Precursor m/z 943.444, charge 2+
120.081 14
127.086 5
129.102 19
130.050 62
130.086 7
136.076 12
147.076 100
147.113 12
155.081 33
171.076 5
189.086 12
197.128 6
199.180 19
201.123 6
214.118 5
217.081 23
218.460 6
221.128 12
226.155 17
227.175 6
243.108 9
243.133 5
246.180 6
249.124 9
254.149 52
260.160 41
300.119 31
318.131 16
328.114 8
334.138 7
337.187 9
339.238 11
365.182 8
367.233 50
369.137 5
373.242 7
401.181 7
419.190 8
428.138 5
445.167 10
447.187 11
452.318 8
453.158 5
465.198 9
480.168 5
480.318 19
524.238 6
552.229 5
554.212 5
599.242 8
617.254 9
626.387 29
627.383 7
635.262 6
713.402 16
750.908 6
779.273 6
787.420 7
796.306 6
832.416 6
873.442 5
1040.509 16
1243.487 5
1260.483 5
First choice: SETFSTYSDNQPGVLIQ
How sure: 0.99
Modified residues: none
Formula: C82H124N20O31
Monoisotopic mass: 1884.8741 Da
Intensity explained: 70%
Bonds covered: 8 of 16
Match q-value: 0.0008
Observed mass: 1884.873 Da
Termini: one end was not made by the enzyme
Fragment matches: 147.076 y1 | 260.160 y2 | 373.242 y3 | 626.387 y6 | 217.081 b2 | 318.131 b3 | 465.198 b4 | 552.229 b5 | 130.050 y1-NH3 | 243.133 y2-NH3 | 300.119 b3-H2O | 447.187 b4-H2O | 635.262 b6-H2O | 1243.487 b11-NH3 | 189.086 a2 | 524.238 a5 | 127.086 int(PG-CO) | 155.081 int(PG) | 199.180 int(LI-CO) | 221.128 int(TF-CO) | 227.175 int(LI) | 243.108 int(NQ) | 249.124 int(TF) | 254.149 int(PGV) | 367.233 int(PGVL) | 445.167 int(SDNQ) | 480.168 int(YSDN) | 480.318 int(PGVLI) | 120.081 imm F | 136.076 imm Y

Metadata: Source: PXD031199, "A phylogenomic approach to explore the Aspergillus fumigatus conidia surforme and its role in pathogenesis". Conditions of this sample: material: conidial surface peptides (trypsin shaving); medium: potato dextrose agar. Protease: trypsin. Source instrument: Q Exactive HF.